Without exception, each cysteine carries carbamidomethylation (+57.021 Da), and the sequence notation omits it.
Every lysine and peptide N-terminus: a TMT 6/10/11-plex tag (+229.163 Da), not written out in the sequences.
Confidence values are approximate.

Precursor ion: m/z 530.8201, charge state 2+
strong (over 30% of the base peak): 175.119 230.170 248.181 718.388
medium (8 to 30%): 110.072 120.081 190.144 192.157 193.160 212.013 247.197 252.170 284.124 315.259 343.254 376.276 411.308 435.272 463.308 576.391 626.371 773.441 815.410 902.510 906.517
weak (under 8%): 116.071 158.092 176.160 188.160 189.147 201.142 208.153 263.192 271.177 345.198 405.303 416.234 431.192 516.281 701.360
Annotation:
m/z 175.119: y1 +R
m/z 435.272: y3 +FL
m/z 718.388: y6 +PGE
m/z 343.254: b1 +L
m/z 626.371: b4 +PGE
m/z 773.441: b5 +F
m/z 158.092: y1-NH3
m/z 271.177: y2-NH3
m/z 701.360: y6-NH3
m/z 315.259: a1
m/z 284.124: internal PGE
m/z 431.192: internal PGEF
m/z 120.081: imm. F
m/z 230.170: cleaved tag
Peptide call: LPGEFLR
Est. probability: 0.99
PTMs: only the fixed ones | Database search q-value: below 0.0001 | Source protein: Uncharacterized AAA domain-containing protein ycf46 (Synpcc7942_0417, Q31R70) | Position in protein: 376-382 | Protein's organism: Synechococcus elongatus | Precursor neutral mass: 1059.626 Da | Order not fixed by the main ion series: P2-E4

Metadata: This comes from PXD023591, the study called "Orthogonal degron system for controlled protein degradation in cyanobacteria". The specimen is from Synechococcus elongatus PCC 7942 = FACHB-805. The study installs and optimizes an orthogonal degron system for inducible, controlled protein degradation in the cyanobacterium Synechococcus elongatus PCC 7942. Proteome-wide effects were assessed by TMT-labelled quantitative proteomics comparing uninduced cultures with cultures induced for 2 h and 4 h, three replicates each, all multiplexed in one run. The sample: strain: PCC 7942; method: TMT labelling, nanoLC-MS/MS Q Exactive HF-X, HCD DDA; mixed conditions: uninduced, 2 h induced, 4 h induced degron system (3 replicates each). Protease for the digest: trypsin.